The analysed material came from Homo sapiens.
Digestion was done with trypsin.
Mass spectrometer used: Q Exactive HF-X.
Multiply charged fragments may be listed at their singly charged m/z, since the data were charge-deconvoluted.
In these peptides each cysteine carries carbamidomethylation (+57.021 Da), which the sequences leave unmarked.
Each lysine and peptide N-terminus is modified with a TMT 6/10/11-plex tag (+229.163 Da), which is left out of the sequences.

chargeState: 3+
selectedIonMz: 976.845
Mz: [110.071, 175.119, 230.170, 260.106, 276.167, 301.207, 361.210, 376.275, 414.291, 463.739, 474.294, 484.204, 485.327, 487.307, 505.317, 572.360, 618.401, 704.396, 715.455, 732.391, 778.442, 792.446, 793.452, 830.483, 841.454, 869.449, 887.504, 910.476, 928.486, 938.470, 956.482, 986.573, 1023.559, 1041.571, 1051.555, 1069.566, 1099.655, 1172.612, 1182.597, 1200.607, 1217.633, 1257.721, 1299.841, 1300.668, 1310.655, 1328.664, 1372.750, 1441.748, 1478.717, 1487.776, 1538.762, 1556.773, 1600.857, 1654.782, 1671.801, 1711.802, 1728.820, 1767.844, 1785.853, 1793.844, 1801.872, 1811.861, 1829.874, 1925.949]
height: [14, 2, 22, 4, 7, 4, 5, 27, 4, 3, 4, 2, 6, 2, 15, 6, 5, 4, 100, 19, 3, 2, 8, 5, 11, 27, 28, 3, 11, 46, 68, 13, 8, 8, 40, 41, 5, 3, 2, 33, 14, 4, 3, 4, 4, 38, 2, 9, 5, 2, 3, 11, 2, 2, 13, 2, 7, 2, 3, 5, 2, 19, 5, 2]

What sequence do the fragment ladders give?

The precursor appears at m/z 976.845 with charge 3+; its neutral mass is 2927.513 Da.

Stepping through the y ions from the C-terminus, beginning from water plus a proton (19.018):
y1 376.275: +357.257 = K(+229.16)
y2 505.317: +129.042 = E
y3 618.401: +113.084 = L/I
y4 715.455: +97.054 = P
y5 830.483: +115.028 = D
y6 887.504: +57.021 = G
y7 986.573: +99.069 = V
y8 1099.655: +113.082 = L/I
y10 1257.721: +158.066 = a gap (could be A + S, or G + T, in either order)
y11 1372.750: +115.029 = D
y12 1487.776: +115.026 = D
y13 1600.857: +113.081 = L/I
MH+ minus the last y ion: 1327.66 = a gap of unknown composition

In the b series, reading runs from the N-terminus and begins at a proton (1.007):
b1 301.207: +300.200 = A with the terminal +229.16
b2 414.291: +113.084 = L/I
b3 485.327: +71.036 = A
b4 572.360: +87.033 = S
b5 732.391: +160.031 = C(+57.02)
b6 869.449: +137.058 = H
b7 956.482: +87.033 = S
b8 1069.566: +113.084 = L/I
b9 1200.607: +131.041 = M
b10 1328.664: +128.057 = Q
b11 1441.748: +113.084 = L/I
b12 1556.773: +115.025 = D
b13 1671.801: +115.028 = D
b14 1728.820: +57.019 = G
b15 1829.874: +101.054 = T

ALASCHSLMQLDDGTLVGDPLEK is the matched peptide, and its calculated mass is 2927.514 Da. Note that the steps do not separate L from I.

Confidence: 99%
Marked peaks: 376.275 (y1), 505.317 (y2), 618.401 (y3), 715.455 (y4), 830.483 (y5), 887.504 (y6), 986.573 (y7), 1099.655 (y8), 1257.721 (y10), 1372.750 (y11), 1487.776 (y12), 1600.857 (y13), 301.207 (b1), 414.291 (b2), 485.327 (b3), 572.360 (b4), 732.391 (b5), 869.449 (b6), 956.482 (b7), 1069.566 (b8), 1200.607 (b9), 1328.664 (b10), 1441.748 (b11), 1556.773 (b12), 1671.801 (b13), 1728.820 (b14), 1829.874 (b15), 487.307 (y2-H2O), 938.470 (b7-H2O), 1051.555 (b8-H2O), 1182.597 (b9-H2O), 1310.655 (b10-H2O), 1538.762 (b12-H2O), 1654.782 (b13-NH3), 1711.802 (b14-NH3), 1811.861 (b15-H2O), 704.396 (a5), 841.454 (a6), 928.486 (a7), 1041.571 (a8), 1172.612 (a9), 1300.668 (a10), 1801.872 (a15), 260.106 (int. MQ), 110.071 (Imm-H), 230.170 (cleaved tag)